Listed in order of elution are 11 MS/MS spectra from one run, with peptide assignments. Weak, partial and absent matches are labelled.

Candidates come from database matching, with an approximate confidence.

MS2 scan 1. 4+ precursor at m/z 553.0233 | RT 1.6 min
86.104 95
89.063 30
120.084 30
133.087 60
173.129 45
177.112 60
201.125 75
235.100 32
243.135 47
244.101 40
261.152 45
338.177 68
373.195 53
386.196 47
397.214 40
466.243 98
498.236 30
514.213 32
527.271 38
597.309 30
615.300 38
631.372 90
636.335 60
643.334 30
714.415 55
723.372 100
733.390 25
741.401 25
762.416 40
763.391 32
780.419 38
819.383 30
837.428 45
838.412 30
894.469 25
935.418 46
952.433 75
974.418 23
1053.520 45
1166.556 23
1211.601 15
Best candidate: EVDVLGGAMGIITDNSGLQYR picked at isotope +1 - very likely, 90%
Labelled peaks: 723.372 = y6 | 466.243 = y3 | 201.125 = a2 | 952.433 = y8 | 338.177 = y2 | 636.335 = y5 | 386.196 = internal-SGLQ | 935.418 = y8-NH3 | 837.428 = y7 | 1166.556 = y10

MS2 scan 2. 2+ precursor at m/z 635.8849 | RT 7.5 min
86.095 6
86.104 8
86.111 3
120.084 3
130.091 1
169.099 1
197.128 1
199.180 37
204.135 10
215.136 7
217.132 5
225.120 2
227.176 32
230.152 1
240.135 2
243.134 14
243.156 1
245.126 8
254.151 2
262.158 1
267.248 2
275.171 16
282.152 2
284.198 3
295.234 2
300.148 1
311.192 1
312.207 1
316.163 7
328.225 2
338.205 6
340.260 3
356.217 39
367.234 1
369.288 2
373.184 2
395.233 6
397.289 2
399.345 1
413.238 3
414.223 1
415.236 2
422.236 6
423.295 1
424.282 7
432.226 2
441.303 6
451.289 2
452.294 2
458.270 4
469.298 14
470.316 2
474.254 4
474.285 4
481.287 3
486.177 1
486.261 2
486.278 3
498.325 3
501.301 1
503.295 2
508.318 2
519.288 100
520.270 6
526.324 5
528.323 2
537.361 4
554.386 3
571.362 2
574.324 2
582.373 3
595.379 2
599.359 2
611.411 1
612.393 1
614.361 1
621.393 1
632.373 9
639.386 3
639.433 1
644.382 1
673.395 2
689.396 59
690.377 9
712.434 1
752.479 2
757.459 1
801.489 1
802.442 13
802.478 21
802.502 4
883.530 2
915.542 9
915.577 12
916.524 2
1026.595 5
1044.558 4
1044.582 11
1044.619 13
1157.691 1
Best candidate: no confident match

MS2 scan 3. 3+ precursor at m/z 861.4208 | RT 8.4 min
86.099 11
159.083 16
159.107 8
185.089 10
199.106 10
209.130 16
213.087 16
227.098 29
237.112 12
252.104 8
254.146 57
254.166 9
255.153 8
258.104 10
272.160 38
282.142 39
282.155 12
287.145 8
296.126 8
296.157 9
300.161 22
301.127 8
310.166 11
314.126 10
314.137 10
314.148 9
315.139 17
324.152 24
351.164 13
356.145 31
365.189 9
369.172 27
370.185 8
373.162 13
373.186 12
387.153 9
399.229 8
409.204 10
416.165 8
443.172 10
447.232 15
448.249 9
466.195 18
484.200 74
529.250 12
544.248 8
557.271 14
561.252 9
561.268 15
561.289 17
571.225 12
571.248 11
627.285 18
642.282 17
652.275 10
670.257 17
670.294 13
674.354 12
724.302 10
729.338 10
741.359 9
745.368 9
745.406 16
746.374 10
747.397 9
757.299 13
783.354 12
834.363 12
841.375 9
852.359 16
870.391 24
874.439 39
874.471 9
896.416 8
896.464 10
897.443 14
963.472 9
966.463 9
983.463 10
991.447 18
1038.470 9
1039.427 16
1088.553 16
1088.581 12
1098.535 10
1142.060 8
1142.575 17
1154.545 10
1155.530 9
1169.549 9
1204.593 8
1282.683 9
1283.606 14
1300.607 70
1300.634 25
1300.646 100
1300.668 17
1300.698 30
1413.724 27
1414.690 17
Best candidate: [Carbamidomethyl]-ELSPEEQWLLPDTIEAINHYK - toss-up, 40%; or E[Carbamidomethyl]LSPEEQWLLPDTIEAINHYK - long shot, 30%
Localization is not certain.
Labelled peaks (top candidate): 1300.646 = y11 | 484.200 = internal-PEEQ | 282.142 = b2-H2O | 874.439 = y7 | 272.160 = a2 | 356.145 = internal-PEE | 369.172 = b3-H2O | 1413.724 = y12 | 870.391 = b7 | 300.161 = b2 | 852.359 = b7-H2O | 745.406 = y6 | 1039.427 = b8-NH3 | 447.232 = y3 | 561.268 = y4 | 557.271 = internal-EQWL | 1283.606 = y11-NH3 | 674.354 = y5 | 1088.581 = y9 | 86.099 = L/I immonium | 724.302 = b6-H2O | 1098.535 = y18 2+ | 443.172 = internal-SPEE | 1169.549 = b9 | 365.189 = internal-INH | 1038.470 = b8-H2O | 544.248 = y4-NH3 | 1142.060 = y19 2+

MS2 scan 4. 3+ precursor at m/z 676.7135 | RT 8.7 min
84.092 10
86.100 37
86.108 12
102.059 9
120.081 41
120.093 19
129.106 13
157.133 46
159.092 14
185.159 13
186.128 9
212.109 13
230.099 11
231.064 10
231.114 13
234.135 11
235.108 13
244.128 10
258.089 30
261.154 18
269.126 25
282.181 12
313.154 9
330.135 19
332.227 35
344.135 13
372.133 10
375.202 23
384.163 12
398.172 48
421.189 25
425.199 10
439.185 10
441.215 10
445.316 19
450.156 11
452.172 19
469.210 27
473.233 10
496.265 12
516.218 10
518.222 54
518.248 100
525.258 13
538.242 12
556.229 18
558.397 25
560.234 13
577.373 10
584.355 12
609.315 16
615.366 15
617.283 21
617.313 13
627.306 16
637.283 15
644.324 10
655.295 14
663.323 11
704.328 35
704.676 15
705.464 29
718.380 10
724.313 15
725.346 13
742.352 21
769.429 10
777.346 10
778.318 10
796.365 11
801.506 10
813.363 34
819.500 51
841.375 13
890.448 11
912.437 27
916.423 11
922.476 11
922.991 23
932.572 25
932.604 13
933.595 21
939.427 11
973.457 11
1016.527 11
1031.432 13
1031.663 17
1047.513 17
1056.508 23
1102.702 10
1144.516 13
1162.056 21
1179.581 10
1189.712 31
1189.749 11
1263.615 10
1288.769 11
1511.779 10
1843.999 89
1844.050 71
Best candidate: AIPGNEASVSAVLNFLIK[Carbamidomethyl]K - likely, 65%; or AIPGNEASVSAVLNFLIKK[Carbamidomethyl] - long shot, 5%
Localization is not certain.
Labelled peaks (top candidate): 1844.050 = y17 | 819.500 = y6 | 157.133 = a2 | 120.081 = F immonium | 332.227 = y2 | 705.464 = y5 | 558.397 = y4 | 445.316 = y3 | 1031.663 = y8 | 932.604 = y7 | 282.181 = b3 | 1189.749 = y10 | 1102.702 = y9

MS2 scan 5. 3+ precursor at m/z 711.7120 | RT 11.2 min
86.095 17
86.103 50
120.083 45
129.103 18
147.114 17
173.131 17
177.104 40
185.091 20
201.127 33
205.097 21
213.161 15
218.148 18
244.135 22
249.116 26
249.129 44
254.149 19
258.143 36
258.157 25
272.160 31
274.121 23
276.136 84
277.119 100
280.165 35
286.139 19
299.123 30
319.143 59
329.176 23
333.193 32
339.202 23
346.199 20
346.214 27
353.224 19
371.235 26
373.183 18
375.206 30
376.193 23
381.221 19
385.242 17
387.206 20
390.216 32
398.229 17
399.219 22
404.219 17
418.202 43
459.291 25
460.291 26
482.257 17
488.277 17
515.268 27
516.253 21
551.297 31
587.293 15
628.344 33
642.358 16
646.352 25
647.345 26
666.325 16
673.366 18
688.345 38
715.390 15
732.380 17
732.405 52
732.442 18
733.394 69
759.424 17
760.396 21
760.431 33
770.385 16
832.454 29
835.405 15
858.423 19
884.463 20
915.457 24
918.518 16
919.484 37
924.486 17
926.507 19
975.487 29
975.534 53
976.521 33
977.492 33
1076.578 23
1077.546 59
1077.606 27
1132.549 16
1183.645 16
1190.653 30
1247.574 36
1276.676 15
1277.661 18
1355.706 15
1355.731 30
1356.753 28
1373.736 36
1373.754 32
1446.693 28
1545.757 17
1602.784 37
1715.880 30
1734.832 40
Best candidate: FQ[Deamidated]VISALPSLTGSVC[Carbamidomethyl]LLQAK - likely, 70%; or FQVISALPSLTGSVC[Carbamidomethyl]LLQAK picked at isotope +1 - long shot, 5%
A deamidated peptide is hard to tell from a heavier isotope of the unmodified one.
Labelled peaks (top candidate): 277.119 = b2 | 975.534 = y9 | 732.405 = y6 | 120.083 = F immonium | 249.129 = a2 | 760.431 = b7 | 201.127 = y2-NH3 | 1373.754 = y13 | 272.160 = internal-ISA | 1355.731 = y13-H2O | 1356.753 = y13-NH3 | 346.214 = y3 | 515.268 = internal-C[Carbamidomethyl]LLQ | 647.345 = b6 | 459.291 = y4 | 329.176 = y3-NH3 | 1076.578 = y10 | 376.193 = b3 | 387.206 = internal-C[Carbamidomethyl]LL | 926.507 = b9-H2O | 254.149 = internal-ISA-H2O | 129.103 = y1-H2O | 218.148 = y2 | 147.114 = y1 | 86.095 = L/I immonium | 488.277 = y9 2+ | 918.518 = y8 | 715.390 = y6-NH3 | 1276.676 = y12

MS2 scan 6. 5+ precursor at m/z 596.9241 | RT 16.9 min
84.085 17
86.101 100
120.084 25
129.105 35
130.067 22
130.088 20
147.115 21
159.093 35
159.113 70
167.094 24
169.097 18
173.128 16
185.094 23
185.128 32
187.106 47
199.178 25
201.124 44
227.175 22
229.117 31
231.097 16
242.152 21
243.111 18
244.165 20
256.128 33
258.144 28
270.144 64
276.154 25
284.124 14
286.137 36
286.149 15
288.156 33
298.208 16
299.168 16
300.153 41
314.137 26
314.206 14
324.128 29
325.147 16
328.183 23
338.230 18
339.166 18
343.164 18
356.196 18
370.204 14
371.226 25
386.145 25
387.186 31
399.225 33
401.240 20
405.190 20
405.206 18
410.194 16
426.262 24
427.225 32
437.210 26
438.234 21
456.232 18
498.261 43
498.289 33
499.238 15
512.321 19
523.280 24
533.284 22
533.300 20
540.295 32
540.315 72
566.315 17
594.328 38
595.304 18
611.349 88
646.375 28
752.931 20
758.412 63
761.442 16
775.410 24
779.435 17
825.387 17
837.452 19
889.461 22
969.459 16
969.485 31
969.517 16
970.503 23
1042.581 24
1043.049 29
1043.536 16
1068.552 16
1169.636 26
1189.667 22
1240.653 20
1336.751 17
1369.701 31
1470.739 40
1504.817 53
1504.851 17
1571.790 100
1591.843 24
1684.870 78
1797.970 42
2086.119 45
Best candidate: IALQNAVSVSSLLLTTEATVH[Carbamidomethyl]EIKEEK - very likely, 85%
Labelled peaks: 1571.790 = y13 | 611.349 = b6 | 1684.870 = y14 | 540.315 = b5 | 270.144 = internal-SSL-H2O | 1797.970 = y15 | 1470.739 = y12 | 594.328 = b6-NH3 | 288.156 = internal-SSL | 427.225 = internal-ALQN | 185.128 = b2 | 387.186 = y3-H2O | 1369.701 = y11 | 969.485 = y7 | 1043.049 = y18 2+ | 646.375 = y5 | 258.144 = y2-H2O | 437.210 = internal-H[Carbamidomethyl]EI | 1169.636 = y9 | 276.154 = y2 | 371.226 = internal-EIK | 523.280 = b5-NH3 | 775.410 = y6 | 130.067 = y2-NH3 2+ | 147.115 = y1 | 533.300 = y4 | 401.240 = internal-SSLL | 405.190 = y3 | 130.088 = y1-NH3 | 1240.653 = y10 | 512.321 = a5 | 779.435 = b8-H2O | 298.208 = b3 | 1068.552 = y8 | 314.206 = internal-SLL

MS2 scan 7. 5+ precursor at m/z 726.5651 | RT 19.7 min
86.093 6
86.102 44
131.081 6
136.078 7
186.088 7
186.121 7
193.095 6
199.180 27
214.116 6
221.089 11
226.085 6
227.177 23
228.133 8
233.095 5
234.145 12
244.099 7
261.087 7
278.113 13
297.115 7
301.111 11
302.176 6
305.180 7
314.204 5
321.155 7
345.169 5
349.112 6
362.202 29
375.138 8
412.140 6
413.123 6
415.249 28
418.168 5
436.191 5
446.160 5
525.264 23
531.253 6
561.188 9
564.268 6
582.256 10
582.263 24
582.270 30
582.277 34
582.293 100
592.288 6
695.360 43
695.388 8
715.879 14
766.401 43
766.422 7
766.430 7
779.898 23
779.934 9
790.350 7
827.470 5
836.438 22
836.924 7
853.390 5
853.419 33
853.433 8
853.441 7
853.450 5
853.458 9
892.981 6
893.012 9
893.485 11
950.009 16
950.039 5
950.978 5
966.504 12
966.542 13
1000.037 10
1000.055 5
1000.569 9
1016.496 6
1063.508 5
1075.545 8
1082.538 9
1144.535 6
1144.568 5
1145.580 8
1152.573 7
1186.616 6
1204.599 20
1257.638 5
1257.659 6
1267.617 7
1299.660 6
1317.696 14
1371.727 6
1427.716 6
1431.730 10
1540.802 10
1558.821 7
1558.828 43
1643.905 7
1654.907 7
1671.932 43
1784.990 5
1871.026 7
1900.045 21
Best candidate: unassigned

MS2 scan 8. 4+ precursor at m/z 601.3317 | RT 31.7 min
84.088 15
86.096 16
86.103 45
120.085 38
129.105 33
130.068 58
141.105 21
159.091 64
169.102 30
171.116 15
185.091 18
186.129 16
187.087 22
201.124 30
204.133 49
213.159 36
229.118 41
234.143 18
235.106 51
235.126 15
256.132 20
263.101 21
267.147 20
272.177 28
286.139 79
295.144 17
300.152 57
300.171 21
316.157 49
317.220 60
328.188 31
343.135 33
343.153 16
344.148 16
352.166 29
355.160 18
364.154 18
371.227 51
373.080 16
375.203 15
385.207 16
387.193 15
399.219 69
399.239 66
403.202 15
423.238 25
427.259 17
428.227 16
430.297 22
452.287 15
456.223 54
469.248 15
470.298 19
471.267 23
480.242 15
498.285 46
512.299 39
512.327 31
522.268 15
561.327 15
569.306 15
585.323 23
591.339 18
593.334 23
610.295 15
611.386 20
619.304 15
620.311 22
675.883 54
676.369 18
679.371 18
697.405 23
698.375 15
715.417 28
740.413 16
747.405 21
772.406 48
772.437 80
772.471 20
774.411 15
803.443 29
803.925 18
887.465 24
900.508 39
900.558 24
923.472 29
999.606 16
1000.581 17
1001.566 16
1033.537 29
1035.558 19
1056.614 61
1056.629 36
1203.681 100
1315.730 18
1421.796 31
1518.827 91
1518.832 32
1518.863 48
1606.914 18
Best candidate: not identified

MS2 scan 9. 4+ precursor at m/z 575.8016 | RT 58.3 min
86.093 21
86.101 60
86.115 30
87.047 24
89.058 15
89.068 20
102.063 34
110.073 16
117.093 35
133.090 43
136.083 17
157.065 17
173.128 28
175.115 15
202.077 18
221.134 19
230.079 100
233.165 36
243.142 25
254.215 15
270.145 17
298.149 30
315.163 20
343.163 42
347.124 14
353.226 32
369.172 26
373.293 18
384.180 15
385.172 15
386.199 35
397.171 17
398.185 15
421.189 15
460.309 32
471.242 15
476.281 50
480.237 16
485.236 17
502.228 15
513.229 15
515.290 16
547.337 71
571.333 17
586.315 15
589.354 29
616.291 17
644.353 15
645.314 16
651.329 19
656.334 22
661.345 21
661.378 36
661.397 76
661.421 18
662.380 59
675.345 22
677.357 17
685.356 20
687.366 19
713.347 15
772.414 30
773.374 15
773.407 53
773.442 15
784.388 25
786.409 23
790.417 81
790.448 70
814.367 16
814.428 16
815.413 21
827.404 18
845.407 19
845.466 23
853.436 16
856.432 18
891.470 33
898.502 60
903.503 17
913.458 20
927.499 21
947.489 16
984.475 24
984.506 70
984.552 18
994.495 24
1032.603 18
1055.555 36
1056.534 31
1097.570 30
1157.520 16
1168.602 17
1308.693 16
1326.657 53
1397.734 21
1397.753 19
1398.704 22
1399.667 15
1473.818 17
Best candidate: NN[Deamidated]IASLELHYLGAIENSSLLK - toss-up, 50%; or N[Deamidated]NIASLELHYLGAIENSSLLK - toss-up, 40%
Localization is not certain.
Labelled peaks (top candidate): 230.079 = b2 | 790.417 = y7 | 661.397 = y6 | 547.337 = y5 | 1326.657 = b12 | 773.407 = y7-NH3 | 343.163 = b3 | 891.470 = y16-H2O 2+ | 460.309 = y4 | 772.414 = y7-H2O | 86.093 = L/I immonium | 1397.734 = b13 | 315.163 = a3 | 856.432 = b8 | 202.077 = a2 | 397.171 = b4-NH3 | 903.503 = y8 | 110.073 = H immonium | 644.353 = y6-NH3

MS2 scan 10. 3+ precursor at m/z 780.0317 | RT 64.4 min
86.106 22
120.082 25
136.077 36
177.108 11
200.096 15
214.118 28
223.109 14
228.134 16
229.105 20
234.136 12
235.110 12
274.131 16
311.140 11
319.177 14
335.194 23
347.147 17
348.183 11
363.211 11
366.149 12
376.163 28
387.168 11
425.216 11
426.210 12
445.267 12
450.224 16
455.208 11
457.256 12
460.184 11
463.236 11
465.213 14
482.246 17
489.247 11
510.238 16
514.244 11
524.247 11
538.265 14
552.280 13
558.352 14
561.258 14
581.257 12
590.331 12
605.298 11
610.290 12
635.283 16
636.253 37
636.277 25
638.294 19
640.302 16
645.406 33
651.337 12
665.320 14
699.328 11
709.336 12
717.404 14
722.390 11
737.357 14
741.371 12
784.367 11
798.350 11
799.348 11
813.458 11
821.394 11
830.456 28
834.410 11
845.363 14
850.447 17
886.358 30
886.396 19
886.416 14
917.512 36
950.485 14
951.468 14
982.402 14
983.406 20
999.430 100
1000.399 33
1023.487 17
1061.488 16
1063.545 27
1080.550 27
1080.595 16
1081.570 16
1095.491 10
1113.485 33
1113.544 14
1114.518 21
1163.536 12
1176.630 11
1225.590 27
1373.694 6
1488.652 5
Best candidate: GAAFYQVINNFINSYGQ[Deamidated]DTSK - likely, 65%; or GAAFYQVINNFINSYGQDTSK picked at isotope +1 - long shot, 15%; or GAAFYQVINN[Deamidated]FINSYGQDTSK - long shot, 10%; or GAAFYQVIN[Deamidated]NFINSYGQDTSK - long shot, 10%
Labelled peaks (top candidate): 136.077 = Y immonium | 1113.485 = y10 | 376.163 = internal-NNF | 1225.590 = b11 | 120.082 = F immonium | 636.277 = y6 | 335.194 = y3 | 983.406 = y9-NH3 | 638.294 = b6 | 886.396 = y8 | 850.447 = b8 | 510.238 = b5 | 1061.488 = b10-NH3 | 450.224 = y4 | 982.402 = y9-H2O | 538.265 = internal-FYQV | 737.357 = b7 | 561.258 = y5-H2O | 489.247 = internal-INNF | 799.348 = y7 | 1095.491 = y10-H2O | 1488.652 = y13

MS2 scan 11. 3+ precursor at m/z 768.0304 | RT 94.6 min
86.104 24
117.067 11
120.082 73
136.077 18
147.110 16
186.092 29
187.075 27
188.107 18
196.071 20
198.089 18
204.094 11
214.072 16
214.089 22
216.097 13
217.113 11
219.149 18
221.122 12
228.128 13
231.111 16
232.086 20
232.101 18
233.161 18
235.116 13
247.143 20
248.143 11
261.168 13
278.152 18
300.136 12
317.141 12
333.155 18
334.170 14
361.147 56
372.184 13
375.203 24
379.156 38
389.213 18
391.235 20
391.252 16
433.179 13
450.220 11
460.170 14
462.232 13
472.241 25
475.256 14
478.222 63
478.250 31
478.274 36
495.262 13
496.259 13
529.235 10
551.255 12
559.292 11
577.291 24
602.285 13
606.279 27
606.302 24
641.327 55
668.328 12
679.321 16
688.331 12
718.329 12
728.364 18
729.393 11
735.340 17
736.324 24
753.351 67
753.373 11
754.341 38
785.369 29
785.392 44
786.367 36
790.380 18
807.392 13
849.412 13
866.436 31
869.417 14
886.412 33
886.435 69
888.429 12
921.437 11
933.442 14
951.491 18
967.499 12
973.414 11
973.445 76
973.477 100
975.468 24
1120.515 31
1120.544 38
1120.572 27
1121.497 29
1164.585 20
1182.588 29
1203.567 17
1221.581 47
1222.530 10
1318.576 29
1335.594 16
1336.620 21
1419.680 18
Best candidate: [Carbamidomethyl]-SSFVQFLTNTFSTGSYSLMK - toss-up, 60%
Labelled peaks: 973.477 = y9 | 120.082 = F immonium | 886.435 = y8 | 753.351 = b6 | 478.222 = b4 | 361.147 = b3-H2O | 641.327 = y5 | 1221.581 = y11 | 785.392 = y7 | 379.156 = b3 | 1120.544 = y10 | 478.274 = y4 | 866.436 = b7 | 1182.588 = b10 | 1318.576 = y12-NH3 | 606.279 = b5 | 375.203 = internal-FVQ | 736.324 = b6-NH3 | 1164.585 = b10-H2O | 247.143 = internal-FV | 391.235 = y3 | 728.364 = y6 | 136.077 = Y immonium | 198.089 = internal-TN-H2O | 219.149 = internal-FV-CO | 278.152 = y2 | 1203.567 = y11-H2O | 735.340 = b6-H2O | 869.417 = y8-NH3 | 602.285 = y11-H2O 2+ | 849.412 = b7-NH3 | 216.097 = internal-TN | 462.232 = internal-SFVQ | 668.328 = y12 2+ | 967.499 = b8 | 117.067 = a1 | 204.094 = a2

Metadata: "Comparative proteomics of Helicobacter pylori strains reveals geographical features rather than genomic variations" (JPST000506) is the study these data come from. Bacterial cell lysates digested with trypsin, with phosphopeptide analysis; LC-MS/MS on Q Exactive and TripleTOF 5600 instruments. Conditions of this sample: organism: Helicobacter pylori. Digested with trypsin.